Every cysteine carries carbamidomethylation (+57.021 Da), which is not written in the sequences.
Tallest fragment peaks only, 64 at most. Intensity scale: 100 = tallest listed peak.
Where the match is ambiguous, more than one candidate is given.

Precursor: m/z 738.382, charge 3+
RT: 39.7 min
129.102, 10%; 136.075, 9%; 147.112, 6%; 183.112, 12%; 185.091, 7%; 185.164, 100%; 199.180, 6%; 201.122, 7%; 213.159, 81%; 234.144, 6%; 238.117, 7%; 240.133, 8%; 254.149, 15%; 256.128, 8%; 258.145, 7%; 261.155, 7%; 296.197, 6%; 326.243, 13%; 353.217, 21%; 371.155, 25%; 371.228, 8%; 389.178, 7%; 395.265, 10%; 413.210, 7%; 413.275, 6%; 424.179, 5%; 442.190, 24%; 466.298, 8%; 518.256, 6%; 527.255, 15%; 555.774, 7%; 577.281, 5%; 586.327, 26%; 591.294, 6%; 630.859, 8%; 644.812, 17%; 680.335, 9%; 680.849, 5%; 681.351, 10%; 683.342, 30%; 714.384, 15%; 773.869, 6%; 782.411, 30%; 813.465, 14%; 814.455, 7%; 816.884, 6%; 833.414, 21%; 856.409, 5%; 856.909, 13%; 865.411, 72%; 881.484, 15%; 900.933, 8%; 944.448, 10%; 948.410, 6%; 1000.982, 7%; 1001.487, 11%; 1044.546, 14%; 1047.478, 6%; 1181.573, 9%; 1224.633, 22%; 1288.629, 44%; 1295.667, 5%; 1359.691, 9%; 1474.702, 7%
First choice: VIISAPSADAPM[Oxidation]YVVGVNHEK (99%)
Formula: C98H157N25O31S
Explained intensity: 76%
Bonds covered: 15 of 20
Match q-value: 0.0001
Residues whose order the peaks leave open: V1-I2, S7-A8, P11-M12, G16-V17, H19-E20
Marked peaks:
| m/z | ion |
|---|---|
| 129.102 | y1-H2O+ |
| 136.075 | imm(Y) |
| 147.112 | y1+ |
| 183.112 | internal IS-H2O |
| 185.091 | internal PS |
| 185.164 | a2+ |
| 201.122 | internal IS |
| 213.159 | b2+ |
| 238.117 | internal SAP-H2O |
| 256.128 | internal SAP |
| 258.145 | y2-H2O+ |
| 326.243 | b3+ |
| 371.155 | internal PSAD |
| 395.265 | b4-H2O+ |
| 413.210 | y3+ |
| 413.275 | b4+ |
| 442.190 | internal PSADA |
| 466.298 | b5-H2O+ |
| 527.255 | y4+ |
| 644.812 | y11++ |
| 680.335 | y12++ |
| 683.342 | y6+ |
| 782.411 | y7+ |
| 816.884 | y15++ |
| 833.414 | y16-CH4SO++ |
| 856.409 | y16-H2O++ |
| 856.909 | y16-NH3++ |
| 865.411 | y16++ |
| 881.484 | y8+ |
| 900.933 | y17++ |
| 944.448 | y18++ |
| 1000.982 | y19++ |
| 1001.487 | y19++ isotope |
| 1044.546 | y9+ |
| 1224.633 | y11-CH4SO+ |
| 1288.629 | y11+ |
| 1295.667 | y12-CH4SO+ |
| 1359.691 | y12+ |
| 1474.702 | y13+ |

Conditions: The biological source of the sample is Caenorhabditis elegans. Sample conditions: material: embryos; treatment: heat stress (26 °C); extract: GFP-Trap immunoprecipitation. Enzymatic digestion was performed using trypsin. Instrument: Orbitrap Exploris 480; fragmentation: HCD.